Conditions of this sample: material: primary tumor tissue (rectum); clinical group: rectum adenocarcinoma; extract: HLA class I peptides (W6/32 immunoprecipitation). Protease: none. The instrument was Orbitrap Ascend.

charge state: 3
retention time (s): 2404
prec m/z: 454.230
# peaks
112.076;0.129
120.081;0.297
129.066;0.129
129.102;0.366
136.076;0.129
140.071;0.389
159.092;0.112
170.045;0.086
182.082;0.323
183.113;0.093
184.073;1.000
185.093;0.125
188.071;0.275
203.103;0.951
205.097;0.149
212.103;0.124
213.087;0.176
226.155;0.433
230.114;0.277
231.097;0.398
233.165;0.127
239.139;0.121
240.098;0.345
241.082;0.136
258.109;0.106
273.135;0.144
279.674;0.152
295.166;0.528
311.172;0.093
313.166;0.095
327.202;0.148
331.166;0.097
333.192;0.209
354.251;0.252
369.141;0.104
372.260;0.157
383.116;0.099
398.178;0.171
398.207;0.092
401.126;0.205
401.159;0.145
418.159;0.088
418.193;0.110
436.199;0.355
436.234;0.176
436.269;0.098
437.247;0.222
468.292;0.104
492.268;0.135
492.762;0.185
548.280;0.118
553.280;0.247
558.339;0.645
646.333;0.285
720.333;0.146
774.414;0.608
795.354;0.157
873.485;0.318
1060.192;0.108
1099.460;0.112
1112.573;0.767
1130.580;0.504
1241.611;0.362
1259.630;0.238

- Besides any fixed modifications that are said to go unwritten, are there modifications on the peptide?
  None to report.

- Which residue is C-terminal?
  That is tryptophan (W).

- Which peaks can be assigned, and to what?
  y1 +W = 205.097, y2 +K = 333.192, y4 +PK = 558.339, y4(2+) = 279.674, y6 +SE = 774.414, y7 +V = 873.485, y7(2+) = 437.247, y9 +EQ = 1130.580, y10 +E = 1259.630, b2 +TE = 231.097, y8-18(2+) = 492.268, y8-17(2+) = 492.762, y9-18 = 1112.573, y10-18 = 1241.611, b2-18 = 213.087, a2 = 203.103, int PKK = 354.251, imm. W = 159.092

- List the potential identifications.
  TEEQVSEPKKW, very high, 99%

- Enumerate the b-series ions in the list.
  b2.

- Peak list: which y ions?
  y1, y2, y4, y6, y7, y9 and y10.

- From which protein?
  PHD finger protein 14 (PHF14, O94880), residues 173 to 183.

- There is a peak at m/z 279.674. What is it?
  m/z 279.674 is assigned as y4(2+), that is, the last 4 residues (PKKW), charge 2+.